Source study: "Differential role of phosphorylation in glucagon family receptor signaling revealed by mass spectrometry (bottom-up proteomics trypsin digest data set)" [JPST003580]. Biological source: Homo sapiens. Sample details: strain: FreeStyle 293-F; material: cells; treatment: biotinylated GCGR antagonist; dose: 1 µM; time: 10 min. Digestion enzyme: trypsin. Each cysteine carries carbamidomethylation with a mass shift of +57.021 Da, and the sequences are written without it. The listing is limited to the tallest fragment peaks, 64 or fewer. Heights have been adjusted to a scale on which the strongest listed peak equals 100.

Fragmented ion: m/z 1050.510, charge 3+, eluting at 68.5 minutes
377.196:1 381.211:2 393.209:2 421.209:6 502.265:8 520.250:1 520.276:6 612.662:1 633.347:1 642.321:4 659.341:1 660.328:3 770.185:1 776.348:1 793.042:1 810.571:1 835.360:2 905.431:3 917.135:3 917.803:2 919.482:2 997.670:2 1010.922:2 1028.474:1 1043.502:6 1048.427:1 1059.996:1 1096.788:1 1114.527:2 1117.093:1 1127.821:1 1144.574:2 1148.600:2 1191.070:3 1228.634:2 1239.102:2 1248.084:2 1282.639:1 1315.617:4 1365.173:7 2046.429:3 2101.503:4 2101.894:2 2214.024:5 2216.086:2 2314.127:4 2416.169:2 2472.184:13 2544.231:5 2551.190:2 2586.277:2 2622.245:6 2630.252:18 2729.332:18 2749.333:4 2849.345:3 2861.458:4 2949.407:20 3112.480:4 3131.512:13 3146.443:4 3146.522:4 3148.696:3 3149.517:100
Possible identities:
  TVGYVSAGTVEYLYSQDGSFHFLELNPR (0.90)
Modifications: none | Theoretical neutral mass: 3148.5142 Da | Backbone bonds with an ion: 7 of 27 | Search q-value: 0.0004 | Precursor neutral mass: 3148.508 Da | Order not shown by the fragments: T1-V2, G3-Y4, S6-A7, G8-T9, V10-E11, Y12-L13, Y14-R28
Assignments: b(4) at 421.209, b(5)-H2O at 502.265, b(5) at 520.276, b(7)-H2O at 660.328, y(15)^2 at 905.431, y(17)^2 at 1043.502, y(23)^2 at 1315.617, y(24)^2 at 1365.173, y(19) at 2314.127, y(21) at 2472.184, y(23) at 2630.252, y(24) at 2729.332, y(26) at 2949.407, p at 3149.517